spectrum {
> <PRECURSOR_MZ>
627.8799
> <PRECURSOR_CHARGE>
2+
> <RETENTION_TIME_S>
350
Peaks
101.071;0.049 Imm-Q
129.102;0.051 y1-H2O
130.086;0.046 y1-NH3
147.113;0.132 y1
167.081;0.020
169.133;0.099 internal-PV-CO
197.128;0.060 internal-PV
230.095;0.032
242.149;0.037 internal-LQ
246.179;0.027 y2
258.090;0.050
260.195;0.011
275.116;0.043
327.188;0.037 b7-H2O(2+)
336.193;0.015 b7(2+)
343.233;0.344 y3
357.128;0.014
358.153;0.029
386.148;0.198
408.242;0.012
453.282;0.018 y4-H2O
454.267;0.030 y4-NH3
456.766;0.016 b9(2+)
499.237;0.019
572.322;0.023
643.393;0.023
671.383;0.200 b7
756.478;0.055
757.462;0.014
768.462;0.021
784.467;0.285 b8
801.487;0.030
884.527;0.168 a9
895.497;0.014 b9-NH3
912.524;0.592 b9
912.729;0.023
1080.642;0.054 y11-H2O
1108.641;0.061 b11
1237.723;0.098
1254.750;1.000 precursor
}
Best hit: RVGTASVLQPVK
Conf.: almost certain
Modified residues: none; Formula: C55H99N17O16; Calculated monoisotopic mass: 1253.7456 Da; Mass error: -0.3 ppm; Backbone bonds with an ion: 5 of 11; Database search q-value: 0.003; Residues whose order the peaks leave open: R1-V7

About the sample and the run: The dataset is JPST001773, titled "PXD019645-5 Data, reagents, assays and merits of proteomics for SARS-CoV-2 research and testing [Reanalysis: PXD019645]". Proteolytic enzyme: trypsin. Acquisition was done on Orbitrap Fusion Lumos.